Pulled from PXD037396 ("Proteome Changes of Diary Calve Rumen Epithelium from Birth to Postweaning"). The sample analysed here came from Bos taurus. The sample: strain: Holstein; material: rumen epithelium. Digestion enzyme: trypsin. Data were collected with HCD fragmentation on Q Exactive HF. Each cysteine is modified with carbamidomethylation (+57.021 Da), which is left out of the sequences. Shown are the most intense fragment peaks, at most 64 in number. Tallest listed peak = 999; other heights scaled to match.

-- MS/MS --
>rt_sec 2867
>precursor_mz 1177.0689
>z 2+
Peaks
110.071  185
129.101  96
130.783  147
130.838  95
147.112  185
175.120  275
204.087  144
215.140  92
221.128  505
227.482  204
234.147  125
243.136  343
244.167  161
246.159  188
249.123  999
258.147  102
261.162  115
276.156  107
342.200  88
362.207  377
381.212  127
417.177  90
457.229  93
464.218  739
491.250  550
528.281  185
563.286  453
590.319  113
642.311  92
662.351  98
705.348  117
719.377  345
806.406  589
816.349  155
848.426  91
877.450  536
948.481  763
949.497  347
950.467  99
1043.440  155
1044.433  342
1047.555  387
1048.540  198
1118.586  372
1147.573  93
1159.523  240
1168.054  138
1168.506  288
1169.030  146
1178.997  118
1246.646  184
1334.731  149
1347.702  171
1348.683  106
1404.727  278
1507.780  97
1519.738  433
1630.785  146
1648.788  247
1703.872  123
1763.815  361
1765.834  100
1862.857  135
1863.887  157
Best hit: TFLEVDEN(deam)GTQAVAASGVVGMEK (very high)
Formula: C100H161N25O38S
Theoretical neutral mass: 2352.1155 Da
Backbone bonds with an ion: 20 of 22
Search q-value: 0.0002
Protein: Serpin family B member 12 (SERPINB12, E1BDF5)
Location: 368-390
Taxon: Bos taurus
Precursor neutral mass: 2352.123 Da
Marked peaks: y1 147.112, y2 276.156, y4 464.218, y5 563.286, y6 662.351, y7 719.377, y8 806.406, y9 877.450, y10 948.481, y11 1047.555, y12 1118.586, y13 1246.646, y14 1347.702, y15 1404.727, y16 1519.738, y17 1648.788, y18 1763.815, b2 249.123, b3 362.207, b4 491.250, b5 590.319, b6 705.348, y1-H2O 129.101, y2-H2O 258.147, y17-H2O 1630.785, a2 221.128, precursor-H2O 2+ 1168.054, internal LE-CO 215.140, internal LE 243.136, internal FL 261.162, internal LEV 342.200, internal VGME 417.177, internal LEVD 457.229